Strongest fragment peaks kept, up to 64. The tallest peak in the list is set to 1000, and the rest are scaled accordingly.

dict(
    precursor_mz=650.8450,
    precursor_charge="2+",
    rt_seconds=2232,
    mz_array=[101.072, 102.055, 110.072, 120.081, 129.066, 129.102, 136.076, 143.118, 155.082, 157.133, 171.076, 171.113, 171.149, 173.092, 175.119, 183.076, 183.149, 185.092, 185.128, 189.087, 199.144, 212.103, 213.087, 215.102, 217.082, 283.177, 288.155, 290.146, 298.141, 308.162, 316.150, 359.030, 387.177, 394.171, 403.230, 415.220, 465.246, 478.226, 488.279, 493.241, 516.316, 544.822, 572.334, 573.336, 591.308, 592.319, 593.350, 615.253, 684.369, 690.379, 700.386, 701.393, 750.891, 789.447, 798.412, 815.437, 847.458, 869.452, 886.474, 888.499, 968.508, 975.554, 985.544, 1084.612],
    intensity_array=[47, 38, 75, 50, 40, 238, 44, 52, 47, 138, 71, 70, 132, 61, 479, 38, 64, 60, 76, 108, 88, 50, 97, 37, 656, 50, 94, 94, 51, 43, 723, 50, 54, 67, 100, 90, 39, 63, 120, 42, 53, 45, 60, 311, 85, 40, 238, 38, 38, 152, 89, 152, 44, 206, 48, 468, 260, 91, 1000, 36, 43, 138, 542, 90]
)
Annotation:
- y1 +R, 175.119
- y2 +D, 290.146
- y3 +L, 403.230
- y4 +L, 516.316
- y5 +G, 573.336
- y6 +Q, 701.393
- y7 +N, 815.437
- y8 +A, 886.474
- y9 +V, 985.544
- y10 +V, 1084.612
- b2 +TD, 217.082
- b3 +V, 316.150
- b4 +V, 415.220
- y6-17, 684.369
- y7-17, 798.412
- y8-17, 869.452
- y9-17, 968.508
- b3-18, 298.141
- a2, 189.087
- a3, 288.155
- internal-VA-28, 143.118
- internal-VA, 171.113
- internal-VV-28, 171.149
- internal-VV, 199.144
- internal-DV, 215.102
- Imm-Q, 101.072
Candidate: TDVVANQGLLDR
How sure: very high
Modifications: none | Chemical formula: C54H93N17O20 | Monoisotopic mass: 1299.6783 Da | Matched intensity: 64% | Protein: Hydrolase (FRAAL4405, Q0RHH9) | Species: Frankia alni | Residues the ladder does not order: T1-D2

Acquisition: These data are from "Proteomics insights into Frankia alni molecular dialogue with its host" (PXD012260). The sample is from Frankia alni ACN14a. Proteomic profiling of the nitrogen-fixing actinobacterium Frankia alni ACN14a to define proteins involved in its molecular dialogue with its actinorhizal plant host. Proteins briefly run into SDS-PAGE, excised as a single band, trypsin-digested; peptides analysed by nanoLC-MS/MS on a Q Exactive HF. Conditions of this sample: strain: ACN14a. Protease: trypsin.